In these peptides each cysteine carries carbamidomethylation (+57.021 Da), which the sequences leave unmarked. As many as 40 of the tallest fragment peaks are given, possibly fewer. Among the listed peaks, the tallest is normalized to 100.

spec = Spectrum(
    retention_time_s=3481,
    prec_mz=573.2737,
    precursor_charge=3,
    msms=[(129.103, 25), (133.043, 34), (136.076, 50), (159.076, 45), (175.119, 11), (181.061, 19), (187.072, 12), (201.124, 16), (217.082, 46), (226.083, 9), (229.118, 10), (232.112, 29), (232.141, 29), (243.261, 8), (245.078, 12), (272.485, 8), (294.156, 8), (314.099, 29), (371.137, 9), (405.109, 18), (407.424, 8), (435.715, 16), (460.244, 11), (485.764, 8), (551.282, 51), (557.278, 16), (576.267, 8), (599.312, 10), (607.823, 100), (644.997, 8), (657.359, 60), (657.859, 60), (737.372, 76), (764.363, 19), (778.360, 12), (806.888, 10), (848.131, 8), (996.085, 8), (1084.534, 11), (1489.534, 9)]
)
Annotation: 175.12 [y1], 232.14 [y2], 551.28 [y9++], 607.82 [y10++], 657.36 [y11++], 737.37 [y12++], 245.08 [b2], 405.11 [b3], 1084.53 [y9-NH3], 599.31 [y10-NH3++], 217.08 [a2], 159.08 [internal EG-CO], 187.07 [internal EG], 133.04 [immonium C(cam)], 657.86 [y11++ M+1]
Candidate: DECVINGQRVWEGR
Probability correct: 90%
Cleavages seen: 6 of 13; Protein match: BMP-binding endothelial regulator protein (LOC113504659, A0A7E5WRU1); Residues: 153-166; Protein's organism: Trichoplusia ni

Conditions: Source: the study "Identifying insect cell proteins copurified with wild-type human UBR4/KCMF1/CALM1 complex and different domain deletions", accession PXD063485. The sample analysed here came from Trichoplusia ni. Experimental condition: strain: High Five cells; material: purified recombinant human UBR4/KCMF1/CALM1 complex with copurified insect proteins; extract: HisTrap affinity and size-exclusion purification. Proteolysis was carried out with Asp-N. Fragmentation was carried out by HCD, with Orbitrap Exploris 480 as the instrument.